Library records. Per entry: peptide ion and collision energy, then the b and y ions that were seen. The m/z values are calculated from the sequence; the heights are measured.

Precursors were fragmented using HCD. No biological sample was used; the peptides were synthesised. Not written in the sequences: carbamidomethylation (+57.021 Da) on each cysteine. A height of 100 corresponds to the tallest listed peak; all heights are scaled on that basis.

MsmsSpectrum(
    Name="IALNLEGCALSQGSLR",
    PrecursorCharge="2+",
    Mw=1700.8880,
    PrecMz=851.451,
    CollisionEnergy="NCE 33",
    mz_values=[175.119,185.128,288.203,298.213,412.255,432.257,525.340,560.315,647.347,760.431,831.468,991.499,1048.520,1177.563,1290.647,1404.690,1517.774],
    intensity_values=[17,38,14,11,25,15,7,13,42,19,24,19,100,99,35,32,4],
    assignment=["y1","b2","y2","b3","b4","y4","b5","y5","y6","y7","y8","y9","y10","y11","y12","y13","y14"]
)

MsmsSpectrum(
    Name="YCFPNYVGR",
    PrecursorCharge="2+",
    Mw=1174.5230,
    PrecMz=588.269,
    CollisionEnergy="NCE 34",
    mz_values=[175.119,232.140,324.101,331.209,353.188,426.722,471.170,494.272,608.315,705.368,852.436,1012.467],
    intensity_values=[8,5,30,3,11,2,1,5,9,100,63,11],
    assignment=["y1","y2","b2","y3","y6^2","y7^2","b3","y4","y5","y6","y7","y8"]
)

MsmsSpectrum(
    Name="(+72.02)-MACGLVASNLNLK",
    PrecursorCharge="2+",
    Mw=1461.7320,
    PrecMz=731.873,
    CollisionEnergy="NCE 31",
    mz_values=[147.113,260.197,275.106,374.240,487.324,594.824,688.399,759.436,775.348,858.504,971.588,1028.610,1188.641,1203.550],
    intensity_values=[69,49,2,48,25,27,74,100,1,98,14,31,6,1],
    assignment=["y1","y2","b2","y3","y4","y11^2","y6","y7","b7","y8","y9","y10","y11","b11"]
)

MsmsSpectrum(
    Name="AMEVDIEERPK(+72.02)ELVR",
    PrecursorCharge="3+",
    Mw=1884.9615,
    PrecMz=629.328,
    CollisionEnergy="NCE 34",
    mz_values=[175.119,203.085,332.127,387.271,485.296,549.817,614.338,670.880,716.430,728.394,777.928,813.483,842.449,907.969],
    intensity_values=[100,22,11,5,7,15,13,32,1,49,40,8,71,3],
    assignment=["y1","b2","b3","y3","y7^2","y8^2","y9^2","y10^2","y5","y11^2","y12^2","y6","y13^2","y14^2"]
)